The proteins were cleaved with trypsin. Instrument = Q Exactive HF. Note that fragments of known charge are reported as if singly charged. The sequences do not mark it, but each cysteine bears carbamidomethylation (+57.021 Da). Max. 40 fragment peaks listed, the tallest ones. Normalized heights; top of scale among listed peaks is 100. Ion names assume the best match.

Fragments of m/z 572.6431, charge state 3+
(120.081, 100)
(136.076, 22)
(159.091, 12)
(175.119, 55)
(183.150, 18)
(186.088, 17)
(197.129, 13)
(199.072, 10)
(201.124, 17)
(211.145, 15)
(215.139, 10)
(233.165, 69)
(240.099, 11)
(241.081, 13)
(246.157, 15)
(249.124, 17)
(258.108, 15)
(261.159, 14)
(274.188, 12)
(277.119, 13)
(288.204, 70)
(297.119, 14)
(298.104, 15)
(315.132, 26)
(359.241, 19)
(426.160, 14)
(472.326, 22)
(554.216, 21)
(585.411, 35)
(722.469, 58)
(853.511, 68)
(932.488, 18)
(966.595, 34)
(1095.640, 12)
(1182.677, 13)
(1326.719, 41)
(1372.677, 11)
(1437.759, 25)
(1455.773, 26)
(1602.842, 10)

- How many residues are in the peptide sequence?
  The peptide is 15 residues long.

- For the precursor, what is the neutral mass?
  Take the m/z, subtract 1.00728, multiply what remains by 3, and you get 1714.907 Da.

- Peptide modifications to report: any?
  No, there is none to report.

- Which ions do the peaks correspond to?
  175.119 = y1 +R | 246.157 = y2 +A | 359.241 = y3 +I | 472.326 = y4 +L | 585.411 = y5 +L | 722.469 = y6 +H | 853.511 = y7 +M | 966.595 = y8 +I | 1095.640 = y9 +E | 1182.677 = y10 +S | 1326.719 = y12 +GS | 1455.773 = y13 +E | 1602.842 = y14 +F | 261.159 = b2 +IF | 1437.759 = y13-H2O | 233.165 = a2 | 249.124 = internal FE-CO | 277.119 = internal FE | 120.081 = imm(F)

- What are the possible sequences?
  IFEGSSEIMHLLIAR
Probability correct: 99%

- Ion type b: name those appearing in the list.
  b2.

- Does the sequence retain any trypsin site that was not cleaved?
  Count: 0.